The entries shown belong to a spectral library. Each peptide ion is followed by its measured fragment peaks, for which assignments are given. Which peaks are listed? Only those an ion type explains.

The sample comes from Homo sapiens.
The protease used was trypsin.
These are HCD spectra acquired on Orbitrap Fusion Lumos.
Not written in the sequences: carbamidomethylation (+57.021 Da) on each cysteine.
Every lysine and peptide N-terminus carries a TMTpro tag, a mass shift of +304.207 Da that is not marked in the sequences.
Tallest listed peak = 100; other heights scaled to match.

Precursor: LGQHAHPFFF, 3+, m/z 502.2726
[110.071, 52][imm(H)]  [120.081, 100][imm(F)]  [166.086, 18][y1]  [181.108, 5][int HA-CO]
[209.103, 5][int HA]  [217.133, 36][int PF-CO]  [235.119, 6][int HP]  [245.128, 8][int PF]
[305.214, 2][whole tag]  [313.154, 13][y2]  [346.162, 1][int HAH]  [370.722, 37][b4^2]
[382.187, 3][int HPF]  [390.303, 3][a1]  [392.196, 3][int PFF]  [406.241, 39][b5^2]
[418.299, 8][b1]  [465.765, 3][b6-H2O^2]  [466.258, 2][b6-NH3^2]  [474.770, 71][b6^2]
[475.320, 9][b2]  [523.297, 8][b7^2]  [557.275, 2][y4]  [575.384, 4][a3]
[596.831, 9][b8^2]  [603.378, 32][b3]  [712.443, 8][a4]  [740.437, 22][b4]
[783.479, 8][a5]  [794.449, 2][b5-NH3]  [811.474, 48][b5]  [920.540, 2][a6]
[948.531, 4][b6]
Confidence: very strong, 99%

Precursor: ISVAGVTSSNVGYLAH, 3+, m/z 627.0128
[110.071, 12][imm(H)]  [136.076, 9][imm(Y)]  [156.077, 36][y1]  [214.118, 5][int NV]
[227.113, 24][y2]  [305.214, 4][whole tag]  [340.198, 17][y3]  [418.299, 19][b1]
[487.320, 12][b2-H2O]  [503.260, 8][y4]  [505.331, 23][b2]  [560.283, 17][y5]
[576.403, 7][a3]  [586.390, 10][b3-H2O]  [604.400, 36][b3]  [659.350, 4][y6]
[675.437, 27][b4]  [732.458, 100][b5]  [773.394, 4][y7]  [831.527, 17][b6]
[860.429, 6][y8]  [947.458, 10][y9]  [1048.505, 8][y10]
Confidence: very strong, 99%